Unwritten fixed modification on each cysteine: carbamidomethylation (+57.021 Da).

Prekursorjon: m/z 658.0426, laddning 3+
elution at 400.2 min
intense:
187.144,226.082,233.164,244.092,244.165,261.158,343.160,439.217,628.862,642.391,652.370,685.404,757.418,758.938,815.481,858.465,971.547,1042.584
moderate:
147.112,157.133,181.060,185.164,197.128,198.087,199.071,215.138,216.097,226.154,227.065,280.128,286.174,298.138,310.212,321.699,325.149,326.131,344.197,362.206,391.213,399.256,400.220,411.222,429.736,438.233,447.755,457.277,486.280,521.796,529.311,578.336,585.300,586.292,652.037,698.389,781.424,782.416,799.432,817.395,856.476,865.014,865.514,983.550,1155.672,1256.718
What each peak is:
147.112  y1
244.165  y2
529.311  y4
642.391  y5
321.699  y5 2+
757.418  y6
858.465  y7
429.736  y7 2+
971.547  y8
486.280  y8 2+
1042.584  y9
521.796  y9 2+
1155.672  y10
578.336  y10 2+
1256.718  y11
628.862  y11 2+
685.404  y12 2+
758.938  y13 2+
815.481  y14 2+
865.014  y15 2+
244.092  b2
343.160  b3
226.154  y2-H2O
226.082  b2-H2O
227.065  b2-NH3
325.149  b3-H2O
326.131  b3-NH3
438.233  b4-H2O
439.217  b4-NH3
585.300  b5-H2O
698.389  b6-H2O
799.432  b7-H2O
983.550  b9-H2O
216.097  a2
652.037  precursor-H2O 3+
652.370  precursor-NH3 3+
187.144  int(LT-CO)
197.128  int(LT-H2O)
215.138  int(LT)
233.164  int(LF-CO)
261.158  int(LF)
286.174  int(TIA)
344.197  int(FLT-H2O)
362.206  int(FLT)
399.256  int(LTIA)
865.514  y15 2+ 13C
Putative peptide: QDVLFLTIALTDIREPK, very high, 99%
Modified residues: none
Elemental formula: C90H150N22O27
Theoretical neutral mass: 1971.1041 Da
Intensity explained: 84%
Cleavages seen: 14 of 16
Measured neutral mass: 1971.106 Da
Order taken from the database: Q1-D2, R14-E15

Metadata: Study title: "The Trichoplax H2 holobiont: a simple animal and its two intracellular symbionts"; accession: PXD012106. This one is from Trichoplax sp. H2. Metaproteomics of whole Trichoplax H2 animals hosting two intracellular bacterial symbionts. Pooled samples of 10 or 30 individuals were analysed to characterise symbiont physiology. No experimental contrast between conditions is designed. Conditions of this sample: material: whole animals. Proteins were cut into peptides with trypsin. MS/MS on Q Exactive, fragmentation by HCD.